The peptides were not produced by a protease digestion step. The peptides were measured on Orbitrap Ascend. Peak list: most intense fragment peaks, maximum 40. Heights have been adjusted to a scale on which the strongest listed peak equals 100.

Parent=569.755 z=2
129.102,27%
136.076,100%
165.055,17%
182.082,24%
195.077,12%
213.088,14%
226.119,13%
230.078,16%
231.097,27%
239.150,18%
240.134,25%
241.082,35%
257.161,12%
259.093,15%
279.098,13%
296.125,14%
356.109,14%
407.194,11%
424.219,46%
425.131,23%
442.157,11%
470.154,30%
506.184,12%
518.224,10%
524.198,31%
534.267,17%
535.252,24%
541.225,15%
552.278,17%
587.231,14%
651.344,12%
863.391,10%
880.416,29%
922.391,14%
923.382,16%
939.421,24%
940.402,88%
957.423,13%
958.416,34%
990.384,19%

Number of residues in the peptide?
Residue count: 9.

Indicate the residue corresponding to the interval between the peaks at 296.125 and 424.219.
Between the peaks lies a gap of 128.094, matching lysine (K), for which the residue mass is 128.095.

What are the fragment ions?
mz,ion
136.076,imm(Y)
182.082,y1
230.078,DN internal
231.097,a2
241.082,b2-H2O
257.161,QK internal
259.093,b2
279.098,y2-NH3
296.125,y2
356.109,b3-H2O
407.194,y3-NH3
424.219,y3
470.154,b4-H2O
534.267,y4-H2O
535.252,y4-NH3
552.278,y4
587.231,b5
651.344,y5
863.391,y7-NH3
880.416,y7
939.421,b8-H2O
940.402,b8-NH3
957.423,b8

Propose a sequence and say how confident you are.
EEDNVQKNY [99%]

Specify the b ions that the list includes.
b2, b5 and b8.

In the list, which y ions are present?
y1, y2, y3, y4, y5 and y7.